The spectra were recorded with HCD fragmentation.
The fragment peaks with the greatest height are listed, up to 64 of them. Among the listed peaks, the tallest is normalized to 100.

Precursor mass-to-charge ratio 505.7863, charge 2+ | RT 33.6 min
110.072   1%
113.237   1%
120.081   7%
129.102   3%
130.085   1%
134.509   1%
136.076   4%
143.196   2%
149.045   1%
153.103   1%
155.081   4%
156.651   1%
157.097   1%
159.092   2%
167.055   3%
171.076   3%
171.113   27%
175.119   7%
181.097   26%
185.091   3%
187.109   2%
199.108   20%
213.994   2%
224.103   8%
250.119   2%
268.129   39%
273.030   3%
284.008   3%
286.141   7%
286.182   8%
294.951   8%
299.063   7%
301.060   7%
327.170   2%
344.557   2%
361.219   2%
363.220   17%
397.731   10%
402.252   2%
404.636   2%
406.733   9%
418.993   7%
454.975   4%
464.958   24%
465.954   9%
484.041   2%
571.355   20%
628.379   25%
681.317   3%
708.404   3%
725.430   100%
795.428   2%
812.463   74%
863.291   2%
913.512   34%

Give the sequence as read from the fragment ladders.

The neutral mass calculated from the precursor m/z 505.7863 and charge 2+ is 1009.558 Da.

y-ion ladder, read starting at the C-terminus, from H2O plus a proton (19.018):
y1 175.119: +156.101 = R
y3 361.219: +186.100 = a gap consistent with S + V
y5 571.355: +210.136 = a gap consistent with L/I + P
y6 628.379: +57.024 = G
y7 725.430: +97.051 = P
y8 812.463: +87.033 = S
y9 913.512: +101.049 = T
From the last y ion up to MH+: 97.05 = P

The b series is read from the N-terminus and starts from a proton (1.007):
b2 199.108: +198.101 = a gap consistent with P + T
b3 286.141: +87.033 = S

So far the sequence reads PTSPG[210.136][186.100]R, with masses in place of the unread parts.

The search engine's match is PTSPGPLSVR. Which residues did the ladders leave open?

The gap of 210.136 is PL, calculated 210.137.
The gap of 186.100 is SV, calculated 186.100.
Calculated mass 1009.556 Da; observed 1009.558 Da.

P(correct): 0.99
Explained peaks:
- y7, 725.430
- y8, 812.463
- b3-18, 268.129
- y9, 913.512
- a2, 171.113
- b2-18, 181.097
- y6, 628.379
- b2, 199.108
- y5, 571.355
- y7^2, 363.220
- y8-18^2, 397.731
- y8^2, 406.733
- y5^2, 286.182
- y1, 175.119
- b3, 286.141
- internal PG, 155.081
- internal SP, 185.091
- y7-17, 708.404
- y3, 361.219
- internal SV, 187.109
- internal SP-28, 157.097